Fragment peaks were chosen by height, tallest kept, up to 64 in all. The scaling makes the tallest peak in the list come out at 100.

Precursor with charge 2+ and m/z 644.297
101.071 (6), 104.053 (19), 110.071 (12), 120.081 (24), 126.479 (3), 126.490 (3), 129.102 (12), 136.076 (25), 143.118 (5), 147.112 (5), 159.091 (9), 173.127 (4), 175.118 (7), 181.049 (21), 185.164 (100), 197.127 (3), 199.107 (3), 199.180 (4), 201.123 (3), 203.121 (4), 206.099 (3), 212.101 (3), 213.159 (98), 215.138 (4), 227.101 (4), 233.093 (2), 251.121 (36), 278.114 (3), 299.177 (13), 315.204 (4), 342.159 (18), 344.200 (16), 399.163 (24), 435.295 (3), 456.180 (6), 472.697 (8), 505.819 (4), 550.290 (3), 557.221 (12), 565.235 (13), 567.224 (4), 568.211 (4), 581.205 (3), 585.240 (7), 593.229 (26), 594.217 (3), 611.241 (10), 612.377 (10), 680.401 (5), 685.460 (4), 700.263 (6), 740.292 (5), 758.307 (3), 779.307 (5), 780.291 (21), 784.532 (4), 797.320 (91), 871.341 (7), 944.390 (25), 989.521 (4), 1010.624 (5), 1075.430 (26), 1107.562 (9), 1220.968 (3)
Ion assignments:
- 342.159: y2
- 585.240: y4
- 700.263: y5
- 797.320: y6
- 399.163: y6++
- 944.390: y7
- 472.697: y7++
- 1075.430: y8
- 213.159: b2
- 344.200: b3
- 567.224: y4-H2O
- 568.211: y4-NH3
- 779.307: y6-H2O
- 780.291: y6-NH3
- 185.164: a2
- 593.229: internal PDENH
- 104.053: imm M
- 110.071: imm H
- 120.081: imm F
- 159.091: imm W
Plausible peptides:
- LVMFPDENHW (very high)
PTMs: none
Formula: C60H82N14O16S
Calculated mass: 1286.5754 Da
Intensity explained: 65%
Bonds covered: 6 of 9
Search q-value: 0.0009
Species: Sordaria macrospora
Neutral mass: 1286.579 Da

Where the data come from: Organism of origin: Sordaria macrospora. The sample: strain: R19027 (wild type); genotype: wild type; genome: PRJNA391581; material: mycelium; time: 7 days; medium: BMM liquid medium; method: trypsin digestion, pH 8. Enzymatic digestion was performed using trypsin.